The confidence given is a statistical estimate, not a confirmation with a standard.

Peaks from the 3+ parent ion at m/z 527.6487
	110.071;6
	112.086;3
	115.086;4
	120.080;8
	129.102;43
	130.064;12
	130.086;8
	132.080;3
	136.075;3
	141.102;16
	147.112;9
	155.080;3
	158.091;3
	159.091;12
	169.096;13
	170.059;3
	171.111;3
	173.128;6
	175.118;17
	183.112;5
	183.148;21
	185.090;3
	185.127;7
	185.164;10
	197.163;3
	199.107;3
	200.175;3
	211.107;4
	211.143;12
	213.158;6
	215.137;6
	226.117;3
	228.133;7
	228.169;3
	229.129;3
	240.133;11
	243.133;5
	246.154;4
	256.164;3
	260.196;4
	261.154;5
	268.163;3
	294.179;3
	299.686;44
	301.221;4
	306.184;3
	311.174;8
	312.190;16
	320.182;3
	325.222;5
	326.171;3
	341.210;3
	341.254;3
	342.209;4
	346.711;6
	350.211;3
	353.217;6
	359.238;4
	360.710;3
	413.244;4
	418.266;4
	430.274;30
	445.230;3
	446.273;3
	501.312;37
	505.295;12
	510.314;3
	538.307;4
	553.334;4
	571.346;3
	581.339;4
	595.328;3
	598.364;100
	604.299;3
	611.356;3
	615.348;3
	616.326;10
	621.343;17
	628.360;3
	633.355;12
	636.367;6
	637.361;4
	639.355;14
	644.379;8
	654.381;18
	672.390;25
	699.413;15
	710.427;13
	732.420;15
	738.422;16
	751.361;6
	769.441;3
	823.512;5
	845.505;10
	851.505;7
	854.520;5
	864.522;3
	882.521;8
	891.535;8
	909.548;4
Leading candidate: KVIETTPLTPAALAR
Probability correct: 99%
Mods: none | Formula: C71H125N19O21 | Bonds covered: 12 of 14 | Protein: Uncharacterized protein (NITMOv2_2378, A0A0K2GCW5) | Location: 54-68 | Measured neutral mass: 1579.924 Da | Residues the ladder does not order: K1-V2, E4-T5
What each peak is:
112.09 immonium R-NH3
141.10 int. PA-CO
158.09 y1-NH3
169.10 int. PA
171.11 int. TP-CO
175.12 y1
185.13 int. AL
185.16 int. VI-CO
199.11 int. TP
200.18 a2
211.14 b2-NH3
213.16 int. VI
215.14 int. LT
228.17 b2
229.13 y2-NH3
240.13 int. PAA
243.13 int. IE
246.15 y2
256.16 int. AAL
294.18 int. TPL-H2O
299.69 y6++
312.19 int. TPL
341.25 b3
342.21 y3-NH3
350.21 y7++
353.22 int. PAAL
359.24 y3
413.24 y4-NH3
430.27 y4
445.23 int. IETT
446.27 y9-H2O++
501.31 y5
553.33 b5-H2O
571.35 b5
581.34 y6-NH3
598.36 y6
654.38 b6-H2O
672.39 b6
699.41 y7
769.44 b7
864.52 b8-H2O
882.52 b8
891.54 y9-H2O
909.55 y9
Probable second peptide in the scan: GRGPVATVLVQSGTLK (3+, m/z 528.31): y1 147.11, y2 260.20, y4 418.27, y5 505.30, b6 538.31, y6 633.36, b7 639.36, y7 732.42, b8 738.42, y8 845.51, b9 851.51

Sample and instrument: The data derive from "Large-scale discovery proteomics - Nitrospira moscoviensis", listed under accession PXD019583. Sample organism: Nitrospira moscoviensis. Sample conditions: run type: fraction series; strain: M-1; genome: NZ_CP011801.1; material: cells; medium: NOB mineral salts medium with nitrite; setting: membrane bioreactor, steady state; extract: soluble protein fraction, high pH reversed-phase fractionated; fraction: high pH fraction 6. The proteins had been digested by trypsin. MS/MS acquired on Q Exactive.